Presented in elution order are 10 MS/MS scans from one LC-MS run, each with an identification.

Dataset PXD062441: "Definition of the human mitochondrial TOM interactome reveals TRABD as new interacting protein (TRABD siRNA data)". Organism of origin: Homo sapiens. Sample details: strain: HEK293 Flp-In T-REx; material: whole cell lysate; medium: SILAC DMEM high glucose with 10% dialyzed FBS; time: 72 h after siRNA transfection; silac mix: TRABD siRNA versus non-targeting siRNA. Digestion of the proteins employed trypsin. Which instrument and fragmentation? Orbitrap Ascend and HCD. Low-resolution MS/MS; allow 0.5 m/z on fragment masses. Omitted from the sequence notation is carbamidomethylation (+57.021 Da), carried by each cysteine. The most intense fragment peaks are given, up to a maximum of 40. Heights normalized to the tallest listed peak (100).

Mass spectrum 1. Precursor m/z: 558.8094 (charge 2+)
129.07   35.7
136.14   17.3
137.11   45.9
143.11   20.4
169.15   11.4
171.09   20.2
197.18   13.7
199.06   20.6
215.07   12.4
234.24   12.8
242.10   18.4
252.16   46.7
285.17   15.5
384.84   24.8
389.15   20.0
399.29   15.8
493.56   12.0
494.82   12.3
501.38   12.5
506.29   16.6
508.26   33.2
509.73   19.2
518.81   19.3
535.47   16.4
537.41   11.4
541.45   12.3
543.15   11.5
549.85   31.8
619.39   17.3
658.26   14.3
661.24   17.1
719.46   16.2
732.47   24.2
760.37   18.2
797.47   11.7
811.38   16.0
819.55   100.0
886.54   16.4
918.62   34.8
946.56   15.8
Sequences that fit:
* TPVSITEHPK(+8.01) 99%
Fragment matches:
129.07   35.7 [none]
136.14   17.3 [none]
137.11   45.9 [y1-H2O]
143.11   20.4 [none]
169.15   11.4 [none]
171.09   20.2 [a2]
197.18   13.7 [none]
199.06   20.6 [b2]
215.07   12.4 [none]
234.24   12.8 [y2-H2O]
242.10   18.4 [none]
252.16   46.7 [y2]
285.17   15.5 [none]
384.84   24.8 [none]
389.15   20.0 [y3]
399.29   15.8 [none]
493.56   12.0 [none]
494.82   12.3 [none]
501.38   12.5 [none]
506.29   16.6 [none]
508.26   33.2 [y9++]
509.73   19.2 [none]
518.81   19.3 [none]
535.47   16.4 [none]
537.41   11.4 [none]
541.45   12.3 [none]
543.15   11.5 [none]
549.85   31.8 [precursor-H2O++]
619.39   17.3 [y5]
658.26   14.3 [none]
661.24   17.1 [none]
719.46   16.2 [none]
732.47   24.2 [y6]
760.37   18.2 [none]
797.47   11.7 [none]
811.38   16.0 [none]
819.55   100.0 [y7]
886.54   16.4 [none]
918.62   34.8 [y8]
946.56   15.8 [none]

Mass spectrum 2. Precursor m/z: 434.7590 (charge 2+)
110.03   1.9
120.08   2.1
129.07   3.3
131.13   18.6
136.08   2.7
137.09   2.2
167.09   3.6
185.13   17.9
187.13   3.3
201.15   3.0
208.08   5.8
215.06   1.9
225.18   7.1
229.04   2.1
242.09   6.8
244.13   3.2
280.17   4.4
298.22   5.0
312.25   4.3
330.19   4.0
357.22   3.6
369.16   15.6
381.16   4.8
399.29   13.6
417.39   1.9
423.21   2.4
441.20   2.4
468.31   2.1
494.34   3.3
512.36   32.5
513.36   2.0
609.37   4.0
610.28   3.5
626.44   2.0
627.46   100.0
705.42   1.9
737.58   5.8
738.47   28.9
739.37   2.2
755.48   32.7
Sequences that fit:
* LQDLTLR(+10.01) 99%
Fragment matches:
110.03   1.9 [none]
120.08   2.1 [none]
129.07   3.3 [none]
131.13   18.6 [none]
136.08   2.7 [none]
137.09   2.2 [none]
167.09   3.6 [y1-H2O]
185.13   17.9 [y1]
187.13   3.3 [none]
201.15   3.0 [none]
208.08   5.8 [none]
215.06   1.9 [none]
225.18   7.1 [b2-NH3]
229.04   2.1 [none]
242.09   6.8 [b2]
244.13   3.2 [none]
280.17   4.4 [y2-H2O]
298.22   5.0 [y2]
312.25   4.3 [none]
330.19   4.0 [none]
357.22   3.6 [b3]
369.16   15.6 [y6-H2O++]
381.16   4.8 [none]
399.29   13.6 [y3]
417.39   1.9 [none]
423.21   2.4 [none]
441.20   2.4 [none]
468.31   2.1 [none]
494.34   3.3 [y4-H2O]
512.36   32.5 [y4]
513.36   2.0 [y4 M+1]
609.37   4.0 [y5-H2O]
610.28   3.5 [none]
626.44   2.0 [none]
627.46   100.0 [y5]
705.42   1.9 [none]
737.58   5.8 [none]
738.47   28.9 [y6-NH3]
739.37   2.2 [y6-NH3 M+1]
755.48   32.7 [y6]

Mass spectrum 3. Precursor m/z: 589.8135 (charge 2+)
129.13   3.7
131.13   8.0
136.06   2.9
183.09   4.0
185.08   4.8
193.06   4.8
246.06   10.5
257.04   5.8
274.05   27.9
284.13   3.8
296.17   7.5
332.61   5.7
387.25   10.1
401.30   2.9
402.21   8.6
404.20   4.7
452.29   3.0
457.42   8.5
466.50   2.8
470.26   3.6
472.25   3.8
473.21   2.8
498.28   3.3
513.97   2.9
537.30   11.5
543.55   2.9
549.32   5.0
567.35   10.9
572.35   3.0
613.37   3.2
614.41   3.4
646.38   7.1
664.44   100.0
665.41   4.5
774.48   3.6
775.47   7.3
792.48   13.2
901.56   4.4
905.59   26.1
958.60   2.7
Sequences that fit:
* ICLQPPPTSR(+10.01) 99%
Fragment matches:
129.13   3.7 [none]
131.13   8.0 [none]
136.06   2.9 [none]
183.09   4.0 [none]
185.08   4.8 [y1]
193.06   4.8 [none]
246.06   10.5 [a2]
257.04   5.8 [none]
274.05   27.9 [b2]
284.13   3.8 [y5++]
296.17   7.5 [none]
332.61   5.7 [none]
387.25   10.1 [b3]
401.30   2.9 [none]
402.21   8.6 [none]
404.20   4.7 [none]
452.29   3.0 [y4-H2O]
457.42   8.5 [none]
466.50   2.8 [none]
470.26   3.6 [y4]
472.25   3.8 [none]
473.21   2.8 [none]
498.28   3.3 [b4-NH3]
513.97   2.9 [none]
537.30   11.5 [none]
543.55   2.9 [none]
549.32   5.0 [y5-H2O]
567.35   10.9 [y5]
572.35   3.0 [none]
613.37   3.2 [none]
614.41   3.4 [none]
646.38   7.1 [y6-H2O]
664.44   100.0 [y6]
665.41   4.5 [y6 M+1]
774.48   3.6 [y7-H2O]
775.47   7.3 [y7-NH3]
792.48   13.2 [y7]
901.56   4.4 [none]
905.59   26.1 [y8]
958.60   2.7 [none]

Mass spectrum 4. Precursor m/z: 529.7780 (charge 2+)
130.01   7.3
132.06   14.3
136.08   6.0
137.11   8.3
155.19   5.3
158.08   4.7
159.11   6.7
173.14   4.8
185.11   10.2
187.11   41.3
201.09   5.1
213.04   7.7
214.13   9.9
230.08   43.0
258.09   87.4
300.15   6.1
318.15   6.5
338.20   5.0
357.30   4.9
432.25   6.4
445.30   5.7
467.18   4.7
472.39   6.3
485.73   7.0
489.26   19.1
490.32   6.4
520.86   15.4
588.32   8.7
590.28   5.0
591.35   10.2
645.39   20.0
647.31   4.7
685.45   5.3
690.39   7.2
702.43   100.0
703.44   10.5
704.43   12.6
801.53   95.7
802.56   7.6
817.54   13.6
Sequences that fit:
* AWVGGVGNYK(+8.01) 99%
Fragment matches:
130.01   7.3 [none]
132.06   14.3 [none]
136.08   6.0 [immonium Y]
137.11   8.3 [y1-H2O]
155.19   5.3 [y1]
158.08   4.7 [none]
159.11   6.7 [immonium W]
173.14   4.8 [none]
185.11   10.2 [none]
187.11   41.3 [none]
201.09   5.1 [none]
213.04   7.7 [none]
214.13   9.9 [none]
230.08   43.0 [a2]
258.09   87.4 [b2]
300.15   6.1 [y2-H2O]
318.15   6.5 [y2]
338.20   5.0 [none]
357.30   4.9 [b3]
432.25   6.4 [y3]
445.30   5.7 [none]
467.18   4.7 [none]
472.39   6.3 [none]
485.73   7.0 [none]
489.26   19.1 [y4]
490.32   6.4 [y4 M+1]
520.86   15.4 [precursor-H2O++]
588.32   8.7 [y5]
590.28   5.0 [none]
591.35   10.2 [none]
645.39   20.0 [y6]
647.31   4.7 [none]
685.45   5.3 [y7-NH3]
690.39   7.2 [none]
702.43   100.0 [y7]
703.44   10.5 [y7 M+1]
704.43   12.6 [none]
801.53   95.7 [y8]
802.56   7.6 [y8 M+1]
817.54   13.6 [none]

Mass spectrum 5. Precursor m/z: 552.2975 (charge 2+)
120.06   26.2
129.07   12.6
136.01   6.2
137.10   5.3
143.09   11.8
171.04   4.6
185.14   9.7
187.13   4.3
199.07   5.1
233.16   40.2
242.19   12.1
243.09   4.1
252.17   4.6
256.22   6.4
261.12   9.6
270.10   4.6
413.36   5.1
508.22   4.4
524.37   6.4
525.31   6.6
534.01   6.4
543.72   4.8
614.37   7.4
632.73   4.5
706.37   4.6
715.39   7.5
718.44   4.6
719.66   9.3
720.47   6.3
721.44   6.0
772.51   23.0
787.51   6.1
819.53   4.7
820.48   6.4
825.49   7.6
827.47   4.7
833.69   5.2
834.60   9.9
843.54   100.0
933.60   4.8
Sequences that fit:
* FIAGTGCLVR(+10.01) 99%
Fragment matches:
120.06   26.2 [none]
129.07   12.6 [none]
136.01   6.2 [none]
137.10   5.3 [none]
143.09   11.8 [none]
171.04   4.6 [none]
185.14   9.7 [y1]
187.13   4.3 [none]
199.07   5.1 [none]
233.16   40.2 [a2]
242.19   12.1 [none]
243.09   4.1 [none]
252.17   4.6 [none]
256.22   6.4 [none]
261.12   9.6 [b2]
270.10   4.6 [none]
413.36   5.1 [none]
508.22   4.4 [none]
524.37   6.4 [none]
525.31   6.6 [none]
534.01   6.4 [none]
543.72   4.8 [none]
614.37   7.4 [y5]
632.73   4.5 [none]
706.37   4.6 [none]
715.39   7.5 [y6]
718.44   4.6 [none]
719.66   9.3 [none]
720.47   6.3 [none]
721.44   6.0 [none]
772.51   23.0 [y7]
787.51   6.1 [none]
819.53   4.7 [none]
820.48   6.4 [b8]
825.49   7.6 [y8-H2O]
827.47   4.7 [none]
833.69   5.2 [none]
834.60   9.9 [none]
843.54   100.0 [y8]
933.60   4.8 [none]

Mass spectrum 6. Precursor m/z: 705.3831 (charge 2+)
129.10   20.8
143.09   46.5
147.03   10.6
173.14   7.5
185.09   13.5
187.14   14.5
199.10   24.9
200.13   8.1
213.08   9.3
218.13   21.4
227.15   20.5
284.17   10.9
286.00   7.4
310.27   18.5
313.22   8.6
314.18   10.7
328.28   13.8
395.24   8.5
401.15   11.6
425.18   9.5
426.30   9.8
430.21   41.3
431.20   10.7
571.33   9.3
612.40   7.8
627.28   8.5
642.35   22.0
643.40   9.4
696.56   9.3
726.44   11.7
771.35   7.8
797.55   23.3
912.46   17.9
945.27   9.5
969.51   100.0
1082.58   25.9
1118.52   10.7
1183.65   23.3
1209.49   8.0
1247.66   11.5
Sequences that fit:
* LLTIGDANGEIQR(+10.01) 99%
Fragment matches:
129.10   20.8 [none]
143.09   46.5 [none]
147.03   10.6 [none]
173.14   7.5 [none]
185.09   13.5 [y1]
187.14   14.5 [none]
199.10   24.9 [a2]
200.13   8.1 [none]
213.08   9.3 [none]
218.13   21.4 [none]
227.15   20.5 [b2]
284.17   10.9 [none]
286.00   7.4 [none]
310.27   18.5 [b3-H2O]
313.22   8.6 [y2]
314.18   10.7 [none]
328.28   13.8 [b3]
395.24   8.5 [none]
401.15   11.6 [none]
425.18   9.5 [none]
426.30   9.8 [y3]
430.21   41.3 [none]
431.20   10.7 [none]
571.33   9.3 [none]
612.40   7.8 [y5]
627.28   8.5 [none]
642.35   22.0 [none]
643.40   9.4 [none]
696.56   9.3 [precursor-H2O++]
726.44   11.7 [y6]
771.35   7.8 [none]
797.55   23.3 [y7]
912.46   17.9 [y8]
945.27   9.5 [none]
969.51   100.0 [y9]
1082.58   25.9 [y10]
1118.52   10.7 [none]
1183.65   23.3 [y11]
1209.49   8.0 [none]
1247.66   11.5 [none]

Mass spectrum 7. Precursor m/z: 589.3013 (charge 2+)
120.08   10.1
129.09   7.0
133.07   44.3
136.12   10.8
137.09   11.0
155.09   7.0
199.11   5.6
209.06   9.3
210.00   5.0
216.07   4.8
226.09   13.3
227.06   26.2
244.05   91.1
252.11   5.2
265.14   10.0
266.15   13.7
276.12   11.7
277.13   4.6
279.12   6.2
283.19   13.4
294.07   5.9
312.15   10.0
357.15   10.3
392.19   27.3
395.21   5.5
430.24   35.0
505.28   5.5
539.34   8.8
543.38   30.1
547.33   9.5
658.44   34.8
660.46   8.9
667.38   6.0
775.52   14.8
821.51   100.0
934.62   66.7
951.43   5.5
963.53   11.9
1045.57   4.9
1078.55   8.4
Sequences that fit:
* DQIYDIFQK(+8.01) 99%
Fragment matches:
120.08   10.1 [immonium F]
129.09   7.0 [none]
133.07   44.3 [none]
136.12   10.8 [immonium Y]
137.09   11.0 [y1-H2O]
155.09   7.0 [y1]
199.11   5.6 [none]
209.06   9.3 [none]
210.00   5.0 [none]
216.07   4.8 [a2]
226.09   13.3 [b2-H2O]
227.06   26.2 [b2-NH3]
244.05   91.1 [b2]
252.11   5.2 [none]
265.14   10.0 [y2-H2O]
266.15   13.7 [y2-NH3]
276.12   11.7 [none]
277.13   4.6 [none]
279.12   6.2 [none]
283.19   13.4 [y2]
294.07   5.9 [none]
312.15   10.0 [none]
357.15   10.3 [b3]
392.19   27.3 [none]
395.21   5.5 [none]
430.24   35.0 [y3]
505.28   5.5 [none]
539.34   8.8 [none]
543.38   30.1 [y4]
547.33   9.5 [none]
658.44   34.8 [y5]
660.46   8.9 [none]
667.38   6.0 [none]
775.52   14.8 [none]
821.51   100.0 [y6]
934.62   66.7 [y7]
951.43   5.5 [none]
963.53   11.9 [none]
1045.57   4.9 [y8-NH3]
1078.55   8.4 [none]

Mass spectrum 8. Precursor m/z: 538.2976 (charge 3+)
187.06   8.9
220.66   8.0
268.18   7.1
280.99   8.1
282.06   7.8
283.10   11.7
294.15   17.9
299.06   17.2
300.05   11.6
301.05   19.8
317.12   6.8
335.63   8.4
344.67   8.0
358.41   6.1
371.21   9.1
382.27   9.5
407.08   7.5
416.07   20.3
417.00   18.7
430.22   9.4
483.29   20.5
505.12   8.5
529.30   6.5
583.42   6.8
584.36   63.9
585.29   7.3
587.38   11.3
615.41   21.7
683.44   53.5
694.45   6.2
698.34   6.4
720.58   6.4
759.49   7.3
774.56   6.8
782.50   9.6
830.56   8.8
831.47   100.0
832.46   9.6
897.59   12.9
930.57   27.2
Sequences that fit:
* FR(+10.01)GPFTDVVTTNLK(+8.01) 99%
Fragment matches:
187.06   8.9 [none]
220.66   8.0 [none]
268.18   7.1 [y2]
280.99   8.1 [none]
282.06   7.8 [none]
283.10   11.7 [none]
294.15   17.9 [none]
299.06   17.2 [none]
300.05   11.6 [none]
301.05   19.8 [none]
317.12   6.8 [none]
335.63   8.4 [none]
344.67   8.0 [none]
358.41   6.1 [none]
371.21   9.1 [b3]
382.27   9.5 [y3]
407.08   7.5 [none]
416.07   20.3 [b7++]
417.00   18.7 [none]
430.22   9.4 [none]
483.29   20.5 [y4]
505.12   8.5 [none]
529.30   6.5 [none]
583.42   6.8 [none]
584.36   63.9 [y5]
585.29   7.3 [y5 M+1]
587.38   11.3 [a5]
615.41   21.7 [b5]
683.44   53.5 [y6]
694.45   6.2 [none]
698.34   6.4 [b6-H2O]
720.58   6.4 [none]
759.49   7.3 [none]
774.56   6.8 [none]
782.50   9.6 [y7]
830.56   8.8 [none]
831.47   100.0 [b7]
832.46   9.6 [b7 M+1]
897.59   12.9 [y8]
930.57   27.2 [b8]

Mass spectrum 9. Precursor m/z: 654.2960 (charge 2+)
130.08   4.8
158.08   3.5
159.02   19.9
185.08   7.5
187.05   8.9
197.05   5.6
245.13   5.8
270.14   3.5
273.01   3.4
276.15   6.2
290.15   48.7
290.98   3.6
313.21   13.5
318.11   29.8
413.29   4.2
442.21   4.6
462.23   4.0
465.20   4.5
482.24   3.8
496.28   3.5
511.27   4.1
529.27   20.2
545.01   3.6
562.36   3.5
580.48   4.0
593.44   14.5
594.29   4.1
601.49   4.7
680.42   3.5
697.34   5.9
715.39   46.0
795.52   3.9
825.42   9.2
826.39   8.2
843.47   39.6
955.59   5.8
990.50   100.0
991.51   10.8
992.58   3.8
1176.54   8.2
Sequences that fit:
* MWFQWSEQR(+10.01) 99%
Fragment matches:
130.08   4.8 [none]
158.08   3.5 [none]
159.02   19.9 [immonium W]
185.08   7.5 [y1]
187.05   8.9 [none]
197.05   5.6 [none]
245.13   5.8 [none]
270.14   3.5 [none]
273.01   3.4 [none]
276.15   6.2 [none]
290.15   48.7 [a2]
290.98   3.6 [none]
313.21   13.5 [y2]
318.11   29.8 [b2]
413.29   4.2 [y6-H2O++]
442.21   4.6 [y3]
462.23   4.0 [none]
465.20   4.5 [b3]
482.24   3.8 [none]
496.28   3.5 [none]
511.27   4.1 [y4-H2O]
529.27   20.2 [y4]
545.01   3.6 [none]
562.36   3.5 [none]
580.48   4.0 [none]
593.44   14.5 [b4]
594.29   4.1 [b4 M+1]
601.49   4.7 [none]
680.42   3.5 [none]
697.34   5.9 [y5-H2O]
715.39   46.0 [y5]
795.52   3.9 [none]
825.42   9.2 [y6-H2O]
826.39   8.2 [none]
843.47   39.6 [y6]
955.59   5.8 [none]
990.50   100.0 [y7]
991.51   10.8 [y7 M+1]
992.58   3.8 [none]
1176.54   8.2 [y8]

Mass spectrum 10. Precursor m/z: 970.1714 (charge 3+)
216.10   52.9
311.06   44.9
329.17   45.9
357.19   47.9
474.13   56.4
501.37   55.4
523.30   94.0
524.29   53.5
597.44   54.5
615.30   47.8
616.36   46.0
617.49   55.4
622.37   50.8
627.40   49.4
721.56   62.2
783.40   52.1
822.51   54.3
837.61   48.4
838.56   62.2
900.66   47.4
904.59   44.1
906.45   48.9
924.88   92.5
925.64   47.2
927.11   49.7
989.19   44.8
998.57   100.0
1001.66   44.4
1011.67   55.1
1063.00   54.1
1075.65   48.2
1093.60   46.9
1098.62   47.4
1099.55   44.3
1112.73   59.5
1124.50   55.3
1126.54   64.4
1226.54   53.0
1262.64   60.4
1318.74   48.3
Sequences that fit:
* SQLQDLVEFPYVNLHNEVVGIIESR(+10.01) 99%
Fragment matches:
216.10   52.9 [b2]
311.06   44.9 [none]
329.17   45.9 [b3]
357.19   47.9 [none]
474.13   56.4 [none]
501.37   55.4 [none]
523.30   94.0 [none]
524.29   53.5 [none]
597.44   54.5 [none]
615.30   47.8 [none]
616.36   46.0 [none]
617.49   55.4 [none]
622.37   50.8 [none]
627.40   49.4 [y5]
721.56   62.2 [none]
783.40   52.1 [y7]
822.51   54.3 [none]
837.61   48.4 [none]
838.56   62.2 [none]
900.66   47.4 [none]
904.59   44.1 [none]
906.45   48.9 [none]
924.88   92.5 [y16++]
925.64   47.2 [none]
927.11   49.7 [none]
989.19   44.8 [none]
998.57   100.0 [y17++]
1001.66   44.4 [none]
1011.67   55.1 [y9]
1063.00   54.1 [y18++]
1075.65   48.2 [none]
1093.60   46.9 [none]
1098.62   47.4 [none]
1099.55   44.3 [none]
1112.73   59.5 [y19++]
1124.50   55.3 [none]
1126.54   64.4 [none]
1226.54   53.0 [y21++]
1262.64   60.4 [y11]
1318.74   48.3 [none]